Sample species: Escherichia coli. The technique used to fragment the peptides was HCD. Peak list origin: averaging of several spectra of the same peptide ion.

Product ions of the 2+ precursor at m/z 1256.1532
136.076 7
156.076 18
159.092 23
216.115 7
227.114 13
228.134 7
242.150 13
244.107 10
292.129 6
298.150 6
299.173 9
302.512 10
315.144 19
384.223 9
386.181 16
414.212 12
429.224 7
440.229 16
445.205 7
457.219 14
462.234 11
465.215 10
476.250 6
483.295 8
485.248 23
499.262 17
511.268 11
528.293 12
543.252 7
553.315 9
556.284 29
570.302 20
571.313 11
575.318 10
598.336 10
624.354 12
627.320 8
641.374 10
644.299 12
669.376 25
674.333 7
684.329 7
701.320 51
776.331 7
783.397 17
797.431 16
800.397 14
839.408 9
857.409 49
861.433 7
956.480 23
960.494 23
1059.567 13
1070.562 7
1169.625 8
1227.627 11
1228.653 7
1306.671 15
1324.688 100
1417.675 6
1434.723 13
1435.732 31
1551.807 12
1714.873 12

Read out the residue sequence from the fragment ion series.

For the precursor at m/z 1256.1532 in charge state 2+, the neutral mass is 2510.292 Da.

Here is the y series, read from the C-terminus and starting from water plus a proton (19.018):
y1 156.076: +137.058 = H
y2 227.114: +71.038 = A
y3 298.150: +71.036 = A
y? 543.252: +245.102 = a gap that may be M + N (this step gives no order)
y? 644.299: +101.047 = T
y? 701.320: +57.021 = G
y? 800.397: +99.077 = V
y? 857.409: +57.012 = G
y? 956.480: +99.071 = V
y? 1227.627: +271.147 = a gap that may be D + R (this step gives no order)
y? 1324.688: +97.061 = P
y? 1551.807: +227.119 = a gap that may be A + R, or L/I + N, or Q + V (this step gives no order)
y? 1714.873: +163.066 = Y
Remainder from the last y ion to MH+: 796.43 = residues left unassigned

b ions, from the N-terminus, starting at a proton (1.007):
b? 228.134: +227.127 = a gap that may be A + R, or L/I + N, or Q + V (this step gives no order)
b? 414.212: +186.078 = W
b? 485.248: +71.036 = A
b? 556.284: +71.036 = A
b? 669.376: +113.092 = L/I
b? 797.431: +128.055 = Q
b? 960.494: +163.063 = Y
b? 1059.567: +99.073 = V

From b 1059.567, y 1324.688 and the neutral mass: 128.05 = Q

So far the sequence reads [gap 227.127]WAALQYVQP[gap 271.147]VGVGT[gap 245.102]AAH, with masses in place of the unread parts. L stands for leucine or isoleucine, which have the same mass.

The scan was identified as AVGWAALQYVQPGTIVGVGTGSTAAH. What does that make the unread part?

The gap of 227.127 is AVG, calculated 227.127.
The gap of 271.147 is GTI, calculated 271.153.
The gap of 245.102 is GST, calculated 245.101.
Peptide mass: 2510.292 Da (calculated).

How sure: 0.99
Fragment ions: 156.076: y1 +H, 227.114: y2 +A, 298.150: y3 +A, 543.252: y6 +GST, 644.299: y7 +T, 701.320: y8 +G, 800.397: y9 +V, 857.409: y10 +G, 956.480: y11 +V, 1227.627: y14 +GTI, 1324.688: y15 +P, 1551.807: y17 +VQ, 1714.873: y18 +Y, 228.134: b3 +AVG, 414.212: b4 +W, 485.248: b5 +A, 556.284: b6 +A, 669.376: b7 +L, 797.431: b8 +Q, 960.494: b9 +Y, 1059.567: b10 +V, 839.408: y10-H2O, 1306.671: y15-H2O, 1434.723: y16-H2O, 1435.732: y16-NH3, 528.293: a6, 641.374: a7, 216.115: GW-CO internal, 242.150: LQ internal, 244.107: GW internal, 292.129: QY internal, 315.144: GWA internal, 384.223: AALQ internal, 386.181: GWAA internal, 476.250: ALQY internal, 136.076: immonium Y, 159.092: immonium W